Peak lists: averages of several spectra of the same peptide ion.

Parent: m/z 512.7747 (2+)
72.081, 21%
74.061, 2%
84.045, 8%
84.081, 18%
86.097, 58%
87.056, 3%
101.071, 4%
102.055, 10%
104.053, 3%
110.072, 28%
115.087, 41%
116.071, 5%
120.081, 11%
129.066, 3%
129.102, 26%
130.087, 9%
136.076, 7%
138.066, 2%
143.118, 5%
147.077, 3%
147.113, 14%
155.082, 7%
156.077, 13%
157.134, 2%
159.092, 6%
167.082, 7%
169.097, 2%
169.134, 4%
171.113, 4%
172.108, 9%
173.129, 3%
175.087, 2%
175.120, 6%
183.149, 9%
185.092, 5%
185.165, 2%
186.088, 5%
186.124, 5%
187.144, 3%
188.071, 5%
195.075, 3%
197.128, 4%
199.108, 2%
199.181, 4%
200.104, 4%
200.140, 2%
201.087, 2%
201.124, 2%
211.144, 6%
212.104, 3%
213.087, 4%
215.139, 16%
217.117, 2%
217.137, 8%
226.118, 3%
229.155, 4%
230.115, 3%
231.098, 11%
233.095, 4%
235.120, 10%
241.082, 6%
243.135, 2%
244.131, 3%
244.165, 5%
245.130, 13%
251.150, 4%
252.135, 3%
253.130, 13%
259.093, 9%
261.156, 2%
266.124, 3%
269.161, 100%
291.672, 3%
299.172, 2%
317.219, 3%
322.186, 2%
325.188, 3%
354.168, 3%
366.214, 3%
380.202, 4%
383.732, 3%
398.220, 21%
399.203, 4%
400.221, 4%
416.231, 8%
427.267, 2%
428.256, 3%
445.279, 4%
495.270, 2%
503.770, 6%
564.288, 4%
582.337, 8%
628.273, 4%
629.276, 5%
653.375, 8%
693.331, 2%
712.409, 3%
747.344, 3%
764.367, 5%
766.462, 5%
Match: EELAHQGLK (confidence 0.99)
Share of listed intensity explained: 34%; Bonds covered: 6 of 8
Ions assigned: imm. L/I (86.097), imm. H (110.072), y1-H2O (129.102), imm. K-NH3 (84.081), y1 (147.113), a2 (231.098), a1 (102.055), y1-NH3 (130.087), b2 (259.093), y5 (582.337), imm. E-H2O (84.045), y6 (653.375), precursor-H2O++ (503.770), b2-H2O (241.082), y7 (766.462), y4 (445.279), imm. Q (101.071), b7-H2O (747.344), y4-NH3 (428.256), y3 (317.219), y7++ (383.732), b3-H2O (354.168), y5++ (291.672), y4-H2O (427.267), LAH internal (322.186), QGL internal (299.172)

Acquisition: The analysed material came from Escherichia coli. Which fragmentation method? HCD.